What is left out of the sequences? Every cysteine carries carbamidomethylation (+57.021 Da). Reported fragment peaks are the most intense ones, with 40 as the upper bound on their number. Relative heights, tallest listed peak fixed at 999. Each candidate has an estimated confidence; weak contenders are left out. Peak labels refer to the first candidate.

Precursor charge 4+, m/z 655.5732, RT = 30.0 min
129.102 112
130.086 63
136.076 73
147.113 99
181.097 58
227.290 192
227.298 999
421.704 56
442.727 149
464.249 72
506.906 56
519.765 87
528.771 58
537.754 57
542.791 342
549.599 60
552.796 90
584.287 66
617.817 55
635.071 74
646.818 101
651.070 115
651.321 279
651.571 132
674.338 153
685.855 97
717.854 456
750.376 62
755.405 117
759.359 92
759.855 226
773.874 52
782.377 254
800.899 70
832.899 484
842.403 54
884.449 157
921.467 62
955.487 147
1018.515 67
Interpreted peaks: 147.113 y1 +K, 552.796 y10^2+, 674.338 y12^2+ +NE, 717.854 y13^2+ +S, 782.377 y14^2+ +E, 832.899 y15^2+ +T, 755.405 b6, 884.449 b7 +E, 442.727 b7^2+, 955.487 b8 +A, 528.771 b9^2+ +T, 129.102 y1-18, 130.086 y1-17, 685.855 y13-64^2+, 750.376 y14-64^2+, 800.899 y15-64^2+, 519.765 b9-18^2+, 584.287 b10-18^2+, 651.070 parent-18^4+, 651.321 parent-17^4+, 651.571 parent-17^4+ isotope
Peptide call: LQRELDEATESNEAM(+15.99)GREVNALK
Est. probability: 0.90
Elemental formula: C106H179N33O42S; Calculated monoisotopic mass: 2618.2606 Da; Share of listed intensity explained: 54%; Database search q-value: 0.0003; Protein match: Myosin-11 (MYH11, P35749); Protein's organism: Homo sapiens; Order not shown by the fragments: L1-D6, N12-E13, A14-L22

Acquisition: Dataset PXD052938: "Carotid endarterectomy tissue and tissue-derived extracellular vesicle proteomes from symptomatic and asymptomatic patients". In terms of species, the sample is from Homo sapiens. Cleavage enzyme: trypsin. Precursors were fragmented using HCD; instrument: Orbitrap Exploris 480.